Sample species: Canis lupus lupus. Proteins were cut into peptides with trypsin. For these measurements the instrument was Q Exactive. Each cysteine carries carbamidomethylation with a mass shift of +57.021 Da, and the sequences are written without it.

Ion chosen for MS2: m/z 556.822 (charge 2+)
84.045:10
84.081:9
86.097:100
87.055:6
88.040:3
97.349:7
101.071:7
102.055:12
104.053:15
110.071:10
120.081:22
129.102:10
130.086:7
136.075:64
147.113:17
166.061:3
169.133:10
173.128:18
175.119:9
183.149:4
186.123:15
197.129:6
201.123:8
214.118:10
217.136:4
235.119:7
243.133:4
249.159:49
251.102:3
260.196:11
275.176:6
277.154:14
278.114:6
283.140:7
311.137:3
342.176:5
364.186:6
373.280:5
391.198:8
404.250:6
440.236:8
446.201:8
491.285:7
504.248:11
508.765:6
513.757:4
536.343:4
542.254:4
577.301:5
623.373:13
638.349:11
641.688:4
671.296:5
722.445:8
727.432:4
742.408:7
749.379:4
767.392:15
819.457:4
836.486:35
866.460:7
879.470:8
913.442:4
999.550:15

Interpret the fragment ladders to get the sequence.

Given a precursor m/z of 556.822 and a charge of 2+, the neutral mass equals 1111.629 Da.

y series, read from the C-terminus, starting from water plus a proton (19.018):
y1 147.113: +128.095 = K
y2 260.196: +113.083 = L/I
y3 373.280: +113.084 = L/I
y4 536.343: +163.063 = Y
y5 623.373: +87.030 = S
y6 722.445: +99.072 = V
y7 836.486: +114.041 = N
y8 999.550: +163.064 = Y
The whole peptide (MH+) lies 113.09 above the last y ion, matching L/I

b-ion ladder, read starting at the N-terminus, from a single proton (1.007):
b2 277.154: +276.147 = perhaps L/I + Y (order unknown)
b3 391.198: +114.044 = N
b5 577.301: +186.103 = perhaps S + V (order unknown)

Record: peptide LYNVSYLLK, matched; mass 1111.628 Da, calculated. The steps do not tell L from I, so the letters chosen there are not shown by the ladders.

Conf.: 99%
Matched peaks: {"immonium L/I": 86.097, "immonium Y": 136.075, "a2": 249.159, "y7": 836.486, "y1": 147.113, "internal NV-CO": 186.123, "y8": 999.550, "b2": 277.154, "y5": 623.373, "y2": 260.196, "y1-H2O": 129.102, "internal NV": 214.118, "immonium K-NH3": 84.081, "y6": 722.445, "b3": 391.198, "y1-NH3": 130.086, "immonium N": 87.055, "internal YN": 278.114, "internal SYL": 364.186, "b5": 577.301, "y3": 373.280, "y4": 536.343, "y7-NH3": 819.457, "internal SY": 251.102}